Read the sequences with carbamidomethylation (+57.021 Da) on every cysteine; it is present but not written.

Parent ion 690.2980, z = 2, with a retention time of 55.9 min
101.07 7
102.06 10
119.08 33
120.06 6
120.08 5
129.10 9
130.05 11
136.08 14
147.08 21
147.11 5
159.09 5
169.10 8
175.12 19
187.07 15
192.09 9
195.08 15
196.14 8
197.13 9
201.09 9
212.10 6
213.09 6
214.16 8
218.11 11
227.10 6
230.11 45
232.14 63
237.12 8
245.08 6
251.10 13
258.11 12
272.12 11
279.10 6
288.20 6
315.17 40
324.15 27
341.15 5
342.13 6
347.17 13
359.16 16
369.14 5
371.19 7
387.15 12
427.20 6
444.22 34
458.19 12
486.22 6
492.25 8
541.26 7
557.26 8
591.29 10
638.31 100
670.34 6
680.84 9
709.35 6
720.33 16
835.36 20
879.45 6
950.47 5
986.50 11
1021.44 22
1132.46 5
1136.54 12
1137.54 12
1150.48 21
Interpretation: TQEWDEFPN(+0.98)GR, probability 99%
Modifications: deamidation on N9
Chemical formula: C60H82N16O22
Mass error: +1.8 ppm
Bond coverage: 9 of 10
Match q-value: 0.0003
From protein: Methylenetetrahydrofolate reductase (NADPH) (MTHFR, P42898)
Location: 378-388
Neutral mass: 1378.581 Da
Order not shown by the fragments: T1-Q2
Annotation:
101.07 7 imm(Q)
102.06 10 imm(E)
119.08 33 ?
120.06 6 ?
120.08 5 imm(F)
129.10 9 ?
130.05 11 ?
136.08 14 ?
147.08 21 ?
147.11 5 ?
159.09 5 imm(W)
169.10 8 ?
175.12 19 y(1)
187.07 15 ?
192.09 9 ?
195.08 15 ?
196.14 8 ?
197.13 9 ?
201.09 9 ?
212.10 6 b(2)-H2O
213.09 6 b(2)-NH3
214.16 8 ?
218.11 11 ?
227.10 6 ?
230.11 45 b(2)
232.14 63 y(2)
237.12 8 ?
245.08 6 ?
251.10 13 ?
258.11 12 ?
272.12 11 ?
279.10 6 ?
288.20 6 ?
315.17 40 ?
324.15 27 ?
341.15 5 b(3)-H2O
342.13 6 b(3)-NH3
347.17 13 y(3)
359.16 16 b(3)
369.14 5 ?
371.19 7 ?
387.15 12 ?
427.20 6 y(4)-NH3
444.22 34 y(4)
458.19 12 ?
486.22 6 ?
492.25 8 ?
541.26 7 ?
557.26 8 ?
591.29 10 y(5)
638.31 100 ?
670.34 6 ?
680.84 9 ?
709.35 6 ?
720.33 16 y(6)
835.36 20 y(7)
879.45 6 ?
950.47 5 ?
986.50 11 ?
1021.44 22 y(8)
1132.46 5 y(9)-H2O
1136.54 12 ?
1137.54 12 ?
1150.48 21 y(9)

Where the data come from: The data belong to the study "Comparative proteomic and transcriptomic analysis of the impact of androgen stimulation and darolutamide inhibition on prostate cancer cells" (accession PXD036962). The biological source of the sample is Homo sapiens. Sample details: strain: VCaP; material: prostate cancer cell line. Protease: trypsin. Instrument: Q Exactive Plus (fragmentation by HCD).